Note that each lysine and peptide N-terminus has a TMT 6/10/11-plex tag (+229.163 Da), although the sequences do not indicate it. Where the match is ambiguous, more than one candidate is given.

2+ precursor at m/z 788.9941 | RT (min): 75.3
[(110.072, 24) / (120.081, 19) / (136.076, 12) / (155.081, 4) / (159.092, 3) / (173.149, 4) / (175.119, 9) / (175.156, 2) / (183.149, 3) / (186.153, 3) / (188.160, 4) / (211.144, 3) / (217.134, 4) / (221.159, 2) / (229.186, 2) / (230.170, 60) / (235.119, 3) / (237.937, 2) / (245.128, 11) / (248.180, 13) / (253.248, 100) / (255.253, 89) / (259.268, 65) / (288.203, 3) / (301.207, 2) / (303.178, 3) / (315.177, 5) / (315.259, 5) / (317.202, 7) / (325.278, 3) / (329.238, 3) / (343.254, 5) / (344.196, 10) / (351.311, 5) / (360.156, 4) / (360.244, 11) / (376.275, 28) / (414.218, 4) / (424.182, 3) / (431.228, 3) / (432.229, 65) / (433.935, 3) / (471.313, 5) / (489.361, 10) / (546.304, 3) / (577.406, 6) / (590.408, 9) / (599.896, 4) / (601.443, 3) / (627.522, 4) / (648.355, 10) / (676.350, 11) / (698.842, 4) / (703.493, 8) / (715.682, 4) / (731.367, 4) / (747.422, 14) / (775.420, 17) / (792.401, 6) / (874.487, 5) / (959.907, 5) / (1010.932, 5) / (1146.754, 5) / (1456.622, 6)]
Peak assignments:
- y1, 376.28
- y2, 489.36
- y3, 590.41
- y4, 703.49
- b1, 317.20
- b2, 432.23
- b4, 676.35
- b5, 775.42
- b6, 874.49
- b2-H2O, 414.22
- a4, 648.36
- a5, 747.42
- internal PFV, 344.20
- internal DPF, 360.16
- Imm-F, 120.08
- cleaved tag, 230.17
Match: SDPFVVLTLK - 0.99
Formula: C69[13C]8H127N13[15N]2O19
Share of listed intensity explained: 37%
Bonds covered: 8 of 9
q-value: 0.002
Residues the ladder does not order: P3-F4

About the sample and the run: The sample derives from Lathyrus oleraceus subsp. oleraceus. Sample conditions: material: seed protein isolate. The sample was digested using trypsin. The mass spectrometer was Q Exactive.